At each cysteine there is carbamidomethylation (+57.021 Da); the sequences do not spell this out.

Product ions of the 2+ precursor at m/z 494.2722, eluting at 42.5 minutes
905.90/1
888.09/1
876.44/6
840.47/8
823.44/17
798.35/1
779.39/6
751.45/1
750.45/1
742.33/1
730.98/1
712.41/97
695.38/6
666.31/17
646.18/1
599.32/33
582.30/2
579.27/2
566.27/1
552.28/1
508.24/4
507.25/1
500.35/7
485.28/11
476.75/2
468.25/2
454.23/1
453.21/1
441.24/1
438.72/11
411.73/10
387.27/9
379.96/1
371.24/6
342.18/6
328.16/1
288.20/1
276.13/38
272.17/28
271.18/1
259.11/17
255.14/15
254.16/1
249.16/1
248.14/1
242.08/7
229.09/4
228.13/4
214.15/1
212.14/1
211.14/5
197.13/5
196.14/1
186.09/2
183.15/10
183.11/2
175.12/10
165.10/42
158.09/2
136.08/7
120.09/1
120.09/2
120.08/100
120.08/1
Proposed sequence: FQLNNVPR (firm)
Mods: none | Monoisotopic mass: 986.5298 Da | Precursor mass error: +0.1 ppm | Bonds covered: 7 of 7 | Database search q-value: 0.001 | Observed mass: 986.530 Da | Termini: one end was not made by the enzyme
Assignments: 175.12 = y1, 272.17 = y2, 371.24 = y3, 485.28 = y4, 599.32 = y5, 712.41 = y6, 840.47 = y7, 276.13 = b2, 158.09 = y1-NH3, 254.16 = y2-H2O, 255.14 = y2-NH3, 468.25 = y4-NH3, 582.30 = y5-NH3, 695.38 = y6-NH3, 823.44 = y7-NH3, 259.11 = b2-NH3, 248.14 = a2, 197.13 = internal VP, 228.13 = internal LN, 229.09 = internal NN, 328.16 = internal NNV, 342.18 = internal LNN, 441.24 = internal LNNV, 120.08 = imm. F

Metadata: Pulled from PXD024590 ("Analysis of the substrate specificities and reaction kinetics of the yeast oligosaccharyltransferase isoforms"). Origin (species): Saccharomyces cerevisiae. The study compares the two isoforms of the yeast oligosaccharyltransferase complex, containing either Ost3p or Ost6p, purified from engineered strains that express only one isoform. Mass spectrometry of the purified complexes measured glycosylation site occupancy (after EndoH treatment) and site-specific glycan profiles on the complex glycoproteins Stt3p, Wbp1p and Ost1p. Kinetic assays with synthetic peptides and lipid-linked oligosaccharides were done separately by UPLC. Immunopurified OST complexes (Ost4-1D4 tag) digested by FASP with trypsin; for site occupancy, peptides deglycosylated with EndoH; C18 ZipTip desalting; nanoLC C18 on Q Exactive, HCD data-dependent MS/MS (400–2000 m/z for occupancy, 800–2000 m/z for glycoprofiling). Experimental condition: strain: BY4742 derivative; material: purified oligosaccharyltransferase complex; genotype: OST3 complex only (ost6 deletion, OST3 overexpression, OST4-1D4 tag); extract: tryptic peptides, EndoH deglycosylated. The proteins were cleaved with trypsin. Precursors were fragmented using HCD; instrument: Q Exactive.